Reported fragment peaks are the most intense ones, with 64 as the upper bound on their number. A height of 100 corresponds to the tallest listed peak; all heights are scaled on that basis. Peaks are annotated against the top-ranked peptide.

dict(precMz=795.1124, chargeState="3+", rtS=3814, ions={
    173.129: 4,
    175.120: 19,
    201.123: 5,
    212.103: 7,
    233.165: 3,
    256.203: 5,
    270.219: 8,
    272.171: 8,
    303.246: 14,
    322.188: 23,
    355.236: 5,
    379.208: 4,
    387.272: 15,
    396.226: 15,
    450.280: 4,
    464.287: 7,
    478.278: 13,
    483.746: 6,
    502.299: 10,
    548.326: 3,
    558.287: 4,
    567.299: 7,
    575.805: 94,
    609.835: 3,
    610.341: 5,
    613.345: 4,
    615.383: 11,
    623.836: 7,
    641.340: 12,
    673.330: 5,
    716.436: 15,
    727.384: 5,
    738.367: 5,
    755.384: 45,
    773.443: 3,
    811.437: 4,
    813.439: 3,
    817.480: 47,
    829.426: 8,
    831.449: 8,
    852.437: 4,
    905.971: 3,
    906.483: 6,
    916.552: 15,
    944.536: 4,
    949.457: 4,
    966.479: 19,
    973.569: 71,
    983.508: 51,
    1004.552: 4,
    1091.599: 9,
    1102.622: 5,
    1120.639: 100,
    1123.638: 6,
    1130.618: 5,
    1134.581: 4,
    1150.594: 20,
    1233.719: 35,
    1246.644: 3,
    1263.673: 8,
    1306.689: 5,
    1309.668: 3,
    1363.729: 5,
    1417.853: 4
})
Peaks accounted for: 175.120 is y1, 387.272 is y3, 502.299 is y4, 615.383 is y5, 716.436 is y6, 817.480 is y7, 916.552 is y8, 973.569 is y9, 1120.639 is y10, 1233.719 is y11, 1417.853 is y12, 322.188 is b2, 379.208 is b3, 478.278 is b4, 641.340 is b5, 755.384 is b6, 852.437 is b7, 966.479 is b8, 483.746 is b8++, 1150.594 is b9, 575.805 is b9++, 1263.673 is b10, 1102.622 is y10-H2O, 1091.599 is y19-NH3++, 949.457 is b8-NH3, 623.836 is b10-NH3++, 450.280 is a4, 613.345 is a5, 173.129 is int(VT-CO), 201.123 is int(VT), 212.103 is int(NP), 396.226 is int(PNK(prop))
Proposed peptide: K(prop)HGVYNPNK(prop)IFGVTTLDIVR
Certainty: highly likely
Alternatives: nothing close
PTMs: propionylation on K1 and propionylation on K9; Error: +3.9 ppm; Matched intensity: 75%; Cleavages seen: 17 of 19; Taxon: Homo sapiens; Precursor neutral mass: 2382.315 Da

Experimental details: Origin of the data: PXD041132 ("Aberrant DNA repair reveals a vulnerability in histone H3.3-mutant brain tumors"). Species of origin: Homo sapiens. Cleavage enzyme: trypsin. Acquisition details: instrument Q Exactive HF, fragmentation HCD.